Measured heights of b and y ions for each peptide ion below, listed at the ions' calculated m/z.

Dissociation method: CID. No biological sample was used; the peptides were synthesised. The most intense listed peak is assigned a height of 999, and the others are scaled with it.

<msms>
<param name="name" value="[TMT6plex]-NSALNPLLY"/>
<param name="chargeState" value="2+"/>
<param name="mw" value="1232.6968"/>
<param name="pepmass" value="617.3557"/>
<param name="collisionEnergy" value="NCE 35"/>
<MZ>295.165 502.282 505.302 729.409 939.546</MZ>
<rel_int>222 111 666 999 777</rel_int>
<annotation>"y2" "b3" "y4" "b5" "b7"</annotation>
</msms>

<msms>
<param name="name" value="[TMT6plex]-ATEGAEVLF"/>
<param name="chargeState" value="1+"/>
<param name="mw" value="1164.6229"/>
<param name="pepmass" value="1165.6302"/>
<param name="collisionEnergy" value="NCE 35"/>
<MZ>402.255 531.298 588.319 659.356 788.399 887.467 1000.551</MZ>
<rel_int>50 110 80 160 759 999 989</rel_int>
<annotation>"b2" "b3" "b4" "b5" "b6" "b7" "b8"</annotation>
</msms>

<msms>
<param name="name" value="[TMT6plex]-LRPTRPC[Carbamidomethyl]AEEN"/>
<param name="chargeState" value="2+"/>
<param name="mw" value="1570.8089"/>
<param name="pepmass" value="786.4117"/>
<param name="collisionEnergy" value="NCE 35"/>
<MZ>343.254 427.282 499.355 555.824 591.342 615.288 655.864 697.456 719.266 720.385 853.557 1073.468</MZ>
<rel_int>27 14 123 14 55 14 479 41 110 999 123 123</rel_int>
<annotation>"b1" "b5++" "b2" "b7++" "b8++" "y10++" "b9++" "b4" "y6" "b10++" "b5" "y9"</annotation>
</msms>

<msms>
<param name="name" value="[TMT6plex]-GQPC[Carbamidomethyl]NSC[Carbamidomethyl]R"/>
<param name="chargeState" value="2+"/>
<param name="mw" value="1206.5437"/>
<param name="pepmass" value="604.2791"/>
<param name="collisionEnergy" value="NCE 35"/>
<MZ>175.119 287.192 335.150 397.158 415.250 422.182 461.187 512.303 536.225 672.334 696.255 786.377 793.308 873.409 921.367 1033.439</MZ>
<rel_int>40 290 50 20 919 50 10 30 100 210 50 290 999 210 110 190</rel_int>
<annotation>"y1" "b1" "y2" "y6++" "b2" "y3" "y7++" "b3" "y4" "b4" "y5" "b5" "y6" "b6" "y7" "b7"</annotation>
</msms>

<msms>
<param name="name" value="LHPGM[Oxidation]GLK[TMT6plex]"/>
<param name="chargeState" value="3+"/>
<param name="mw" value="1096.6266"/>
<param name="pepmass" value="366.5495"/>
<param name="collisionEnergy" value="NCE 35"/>
<MZ>245.184 251.150 273.694 276.634 305.144 348.203 361.686 375.723 376.276 424.249 489.360 546.381 552.260 609.281</MZ>
<rel_int>50 60 30 40 60 999 100 20 809 170 20 30 30 80</rel_int>
<annotation>"y2++" "b2" "y3++" "b5++" "b6++" "b3" "b7++" "y5++" "y1" "y6++" "y2" "y3" "b5" "b6"</annotation>
</msms>

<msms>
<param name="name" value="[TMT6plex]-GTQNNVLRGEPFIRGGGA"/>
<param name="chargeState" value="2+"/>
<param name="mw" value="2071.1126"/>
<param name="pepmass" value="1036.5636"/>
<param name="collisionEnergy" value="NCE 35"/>
<MZ>388.239 417.220 516.298 530.305 585.333 615.341 630.341 649.854 664.875 677.373 698.381 721.897 744.384 771.915 774.426 778.918 828.457 842.948 843.452 893.471 903.468 906.508 935.018 956.536 960.490 963.529 992.040 1112.637 1116.591 1169.659 1229.675 1298.701 1328.743 1395.754 1442.786 1542.823 1655.907 1812.008</MZ>
<rel_int>30 40 40 40 10 121 81 61 10 20 20 30 111 61 999 40 151 50 192 40 50 424 81 242 363 81 121 161 30 71 40 666 50 20 30 20 20 10</rel_int>
<annotation>"b2" "y5" "b3" "y6" "b9++" "y12++" "b4" "b10++" "y13++" "y7" "b11++" "y14++" "b5" "b12++" "y8" "y15++" "b13++" "y16++" "b6" "y17++" "y9" "b14++" "b15++" "b7" "y10" "b16++" "b17++" "b8" "y11" "b9" "y12" "b10" "y13" "b11" "y14" "b12" "b13" "b14"</annotation>
</msms>

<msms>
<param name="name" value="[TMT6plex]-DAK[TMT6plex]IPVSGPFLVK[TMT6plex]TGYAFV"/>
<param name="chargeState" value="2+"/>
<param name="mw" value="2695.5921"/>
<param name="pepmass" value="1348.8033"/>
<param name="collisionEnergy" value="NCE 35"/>
<MZ>499.255 556.277 687.405 735.932 764.442 773.492 792.482 842.016 886.576 1014.582 1020.645 1071.169 1082.697 1099.679 1113.651 1141.190 1169.729 1176.708 1181.211 1216.730 1226.735 1290.264 1323.804 1470.856 1527.877 1583.956 1614.909 1683.025 1713.978 1811.031 1924.115</MZ>
<rel_int>40 40 30 40 30 779 30 20 789 340 440 80 150 80 130 60 170 999 480 599 160 569 30 100 130 90 210 250 20 929 110</rel_int>
<annotation>"y4" "y5" "y10++" "y11++" "y12++" "b3" "b11++" "b12++" "b4" "y7" "b13++" "b14++" "b6" "b15++" "y8" "y17++" "b7" "y18++" "b16++" "b17++" "y9" "b18++" "b9" "y11" "y12" "b11" "y13" "b12" "y14" "y15" "y16"</annotation>
</msms>

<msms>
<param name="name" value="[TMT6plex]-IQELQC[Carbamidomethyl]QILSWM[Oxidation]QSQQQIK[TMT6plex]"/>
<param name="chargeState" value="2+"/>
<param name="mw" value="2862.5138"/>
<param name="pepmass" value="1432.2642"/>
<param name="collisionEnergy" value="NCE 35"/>
<MZ>489.360 600.355 617.418 713.440 745.477 841.498 873.536 960.568 1001.529 1088.626 1129.587 1132.590 1235.661 1242.671 1355.755 1442.787 1508.773 1621.857 1628.867 1734.941 1775.902 1863.000 1903.961</MZ>
<rel_int>83 166 83 250 166 250 125 250 166 208 458 42 375 833 999 125 458 250 42 125 83 83 83</rel_int>
<annotation>"y2" "b3" "y3" "b4" "y4" "b5" "y5" "y6" "b6" "y7" "b7" "y16++" "y8" "b8" "b9" "b10" "y10" "y11" "b11" "y12" "b12" "y13" "b13"</annotation>
</msms>

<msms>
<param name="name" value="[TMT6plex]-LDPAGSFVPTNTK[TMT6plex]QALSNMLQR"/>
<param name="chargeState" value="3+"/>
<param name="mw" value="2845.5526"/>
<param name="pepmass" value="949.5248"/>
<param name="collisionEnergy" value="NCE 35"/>
<MZ>331.176 343.254 416.262 458.281 530.782 547.302 555.334 626.371 661.345 683.393 709.411 748.377 759.935 770.425 816.956 861.461 867.480 894.009 916.007 917.493 932.498 958.038 993.557 1016.561 1039.075 1050.099 1060.557 1082.591 1093.615 1111.102 1113.614 1146.620 1150.636 1195.147 1214.662 1216.156 1252.660 1272.698 1328.705 1336.728 1417.815 1429.752 1518.862 1632.905 1831.006</MZ>
<rel_int>23 92 23 609 11 23 23 57 69 57 46 161 57 69 126 103 103 80 344 448 172 46 92 172 57 92 80 46 34 80 34 80 92 999 34 46 207 46 23 103 34 23 23 11 126</rel_int>
<annotation>"y5++" "b1" "y3" "b2" "y9++" "y4" "b3" "b4" "y5" "b5" "y10++" "y6" "y11++" "b6" "y12++" "y7" "y13++" "b13++" "y14++" "b7" "y8" "b14++" "b15++" "b8" "y16++" "b16++" "y9" "y17++" "b17++" "y18++" "b9" "y19++" "b18++" "y20++" "b10" "b19++" "y21++" "b20++" "b11" "b21++" "y10" "b12" "y11" "y12" "y14"</annotation>
</msms>